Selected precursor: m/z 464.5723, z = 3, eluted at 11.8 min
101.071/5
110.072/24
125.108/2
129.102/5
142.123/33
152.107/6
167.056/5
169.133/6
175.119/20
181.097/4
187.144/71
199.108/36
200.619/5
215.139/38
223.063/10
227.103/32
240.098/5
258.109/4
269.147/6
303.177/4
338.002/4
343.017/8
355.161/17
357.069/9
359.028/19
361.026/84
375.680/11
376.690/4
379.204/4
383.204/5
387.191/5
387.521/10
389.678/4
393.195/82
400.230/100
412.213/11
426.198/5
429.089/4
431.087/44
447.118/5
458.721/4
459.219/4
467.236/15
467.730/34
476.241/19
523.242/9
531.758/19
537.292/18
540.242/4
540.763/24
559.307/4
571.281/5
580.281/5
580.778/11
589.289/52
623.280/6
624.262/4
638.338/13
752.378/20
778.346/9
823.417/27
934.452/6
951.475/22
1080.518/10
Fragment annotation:
101.071 → imm. Q
110.072 → imm. H
175.119 → y1
181.097 → internal TP-H2O
187.144 → a2
199.108 → internal TP
200.619 → y3++
215.139 → b2
227.103 → internal PE
240.098 → internal EQ-H2O
258.109 → internal EQ
269.147 → y4++
303.177 → y2
355.161 → internal PEQ
376.690 → y6++
383.204 → y3-NH3
393.195 → y10+++
400.230 → y3
412.213 → y7++
426.198 → internal PEQA
467.236 → y8-H2O++
467.730 → y8-NH3++
476.241 → y8++
531.758 → y9-H2O++
537.292 → y4
540.242 → internal PEQAN
540.763 → y9++
580.281 → y10-H2O++
580.778 → y10-NH3++
589.289 → y10++
638.338 → y5
752.378 → y6
823.417 → y7
934.452 → y8-NH3
951.475 → y8
1080.518 → y9
Interpretation: ITPEQANTHPQR (0.99)
Modified residues: none | Formula: C58H94N20O20 | Precursor mass error: -0.2 ppm | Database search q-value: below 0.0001 | Precursor neutral mass: 1390.695 Da

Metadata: Sample species: Frankia alni ACN14a. Experimental condition: strain: ACN14a. The peptides result from digestion with trypsin. Spectrometer: Q Exactive.